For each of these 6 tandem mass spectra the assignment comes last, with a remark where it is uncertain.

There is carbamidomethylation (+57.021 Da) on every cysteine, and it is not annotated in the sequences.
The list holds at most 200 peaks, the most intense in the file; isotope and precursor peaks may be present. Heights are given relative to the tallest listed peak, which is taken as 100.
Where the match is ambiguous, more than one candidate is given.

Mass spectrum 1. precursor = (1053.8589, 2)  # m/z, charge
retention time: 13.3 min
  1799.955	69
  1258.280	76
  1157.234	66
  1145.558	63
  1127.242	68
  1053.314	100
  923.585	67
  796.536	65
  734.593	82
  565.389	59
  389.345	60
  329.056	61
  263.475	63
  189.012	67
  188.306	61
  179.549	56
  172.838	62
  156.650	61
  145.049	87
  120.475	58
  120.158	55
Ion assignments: none made
Sequences that fit: none found
Observed mass: 2105.703 Da

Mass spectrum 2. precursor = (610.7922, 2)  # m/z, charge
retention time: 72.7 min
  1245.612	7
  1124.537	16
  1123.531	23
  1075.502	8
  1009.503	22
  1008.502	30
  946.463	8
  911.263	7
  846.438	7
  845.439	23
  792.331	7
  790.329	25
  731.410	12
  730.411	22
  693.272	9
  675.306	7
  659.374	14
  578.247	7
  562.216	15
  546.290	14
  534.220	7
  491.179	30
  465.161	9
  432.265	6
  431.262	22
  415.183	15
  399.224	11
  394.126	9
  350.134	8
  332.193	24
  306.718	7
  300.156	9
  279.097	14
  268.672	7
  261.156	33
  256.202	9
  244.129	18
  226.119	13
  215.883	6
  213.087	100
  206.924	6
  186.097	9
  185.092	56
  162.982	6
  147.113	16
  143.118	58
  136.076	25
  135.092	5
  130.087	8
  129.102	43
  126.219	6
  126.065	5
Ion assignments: none made
Sequences that fit: no confident match
Observed mass: 1219.570 Da

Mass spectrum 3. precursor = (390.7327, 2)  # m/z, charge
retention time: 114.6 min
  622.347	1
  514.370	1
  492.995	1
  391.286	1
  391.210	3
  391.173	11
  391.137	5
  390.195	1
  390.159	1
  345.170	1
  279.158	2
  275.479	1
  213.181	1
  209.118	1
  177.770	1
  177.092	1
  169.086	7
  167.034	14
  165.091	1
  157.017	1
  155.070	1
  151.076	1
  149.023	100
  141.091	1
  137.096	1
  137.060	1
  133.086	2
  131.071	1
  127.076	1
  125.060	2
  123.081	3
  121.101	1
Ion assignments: none made
Sequences that fit: unassigned
Observed mass: 779.451 Da

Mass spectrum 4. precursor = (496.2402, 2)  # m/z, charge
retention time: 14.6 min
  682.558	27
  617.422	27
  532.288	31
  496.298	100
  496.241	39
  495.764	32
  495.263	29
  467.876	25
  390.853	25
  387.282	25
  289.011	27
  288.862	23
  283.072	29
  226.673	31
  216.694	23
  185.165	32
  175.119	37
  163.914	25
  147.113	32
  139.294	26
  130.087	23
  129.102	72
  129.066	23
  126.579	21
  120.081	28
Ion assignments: none made
Sequences that fit: unassigned
Observed mass: 990.466 Da

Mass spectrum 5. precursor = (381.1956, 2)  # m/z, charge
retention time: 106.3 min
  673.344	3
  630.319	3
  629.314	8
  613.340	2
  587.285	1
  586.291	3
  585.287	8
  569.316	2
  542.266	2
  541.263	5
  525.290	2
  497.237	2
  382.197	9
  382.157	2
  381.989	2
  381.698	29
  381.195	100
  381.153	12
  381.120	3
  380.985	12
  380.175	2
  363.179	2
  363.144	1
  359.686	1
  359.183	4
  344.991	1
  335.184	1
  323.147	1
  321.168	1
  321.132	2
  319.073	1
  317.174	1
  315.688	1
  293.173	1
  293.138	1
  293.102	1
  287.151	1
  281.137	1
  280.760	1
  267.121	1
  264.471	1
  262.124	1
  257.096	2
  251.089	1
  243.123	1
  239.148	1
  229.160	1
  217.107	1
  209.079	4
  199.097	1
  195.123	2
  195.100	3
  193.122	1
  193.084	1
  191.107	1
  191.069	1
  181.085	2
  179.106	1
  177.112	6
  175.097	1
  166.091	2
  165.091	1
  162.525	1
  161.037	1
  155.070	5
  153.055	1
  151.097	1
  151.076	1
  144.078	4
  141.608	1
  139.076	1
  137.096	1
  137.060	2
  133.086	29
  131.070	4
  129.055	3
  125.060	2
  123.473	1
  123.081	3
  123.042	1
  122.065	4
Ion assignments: none made
Sequences that fit: none found
Observed mass: 760.377 Da

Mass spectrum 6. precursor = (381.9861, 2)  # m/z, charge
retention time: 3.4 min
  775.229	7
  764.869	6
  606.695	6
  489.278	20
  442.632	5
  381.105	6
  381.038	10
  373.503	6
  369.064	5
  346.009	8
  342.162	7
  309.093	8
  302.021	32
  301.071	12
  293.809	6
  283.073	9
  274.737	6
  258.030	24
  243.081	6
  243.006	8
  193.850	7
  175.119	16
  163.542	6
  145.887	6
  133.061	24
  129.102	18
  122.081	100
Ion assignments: none made
Sequences that fit: not identified
Observed mass: 761.958 Da

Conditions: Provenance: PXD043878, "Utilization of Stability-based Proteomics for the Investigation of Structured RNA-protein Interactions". The sample comes from Homo sapiens. Sample conditions: strain: LNCaP; material: nuclear lysate. Enzymatic digestion was performed using trypsin. These are HCD spectra acquired on Orbitrap Exploris 480.